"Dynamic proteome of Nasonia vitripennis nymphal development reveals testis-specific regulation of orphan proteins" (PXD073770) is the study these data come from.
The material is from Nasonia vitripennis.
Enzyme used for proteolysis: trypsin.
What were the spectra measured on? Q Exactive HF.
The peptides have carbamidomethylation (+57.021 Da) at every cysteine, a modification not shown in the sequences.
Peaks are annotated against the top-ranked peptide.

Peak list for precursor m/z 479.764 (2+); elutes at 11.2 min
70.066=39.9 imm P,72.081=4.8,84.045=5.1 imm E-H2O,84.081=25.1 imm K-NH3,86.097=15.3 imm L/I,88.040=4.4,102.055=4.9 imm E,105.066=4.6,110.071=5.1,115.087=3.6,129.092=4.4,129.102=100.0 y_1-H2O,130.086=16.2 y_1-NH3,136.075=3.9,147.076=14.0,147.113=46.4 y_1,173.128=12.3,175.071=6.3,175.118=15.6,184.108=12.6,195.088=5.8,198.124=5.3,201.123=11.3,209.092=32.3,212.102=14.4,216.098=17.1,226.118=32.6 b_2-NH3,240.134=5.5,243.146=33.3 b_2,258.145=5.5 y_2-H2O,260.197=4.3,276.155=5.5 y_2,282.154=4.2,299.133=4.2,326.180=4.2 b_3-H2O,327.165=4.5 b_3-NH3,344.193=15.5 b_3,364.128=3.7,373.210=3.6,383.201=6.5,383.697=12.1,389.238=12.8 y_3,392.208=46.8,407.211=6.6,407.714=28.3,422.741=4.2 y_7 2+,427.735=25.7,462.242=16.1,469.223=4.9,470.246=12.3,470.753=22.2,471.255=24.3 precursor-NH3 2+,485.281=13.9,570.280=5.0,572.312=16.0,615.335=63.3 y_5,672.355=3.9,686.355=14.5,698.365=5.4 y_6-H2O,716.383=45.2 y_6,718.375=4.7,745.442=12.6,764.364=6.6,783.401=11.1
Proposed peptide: NKTPELEK
Conf.: 99%
Alternatives: n/a
Modified residues: none
Elemental formula: C41H71N11O15
Calculated monoisotopic mass: 957.5131 Da
Bonds covered: 6 of 7
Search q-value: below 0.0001
Taxon: Nasonia vitripennis
Stretches of unproven order: P4-E5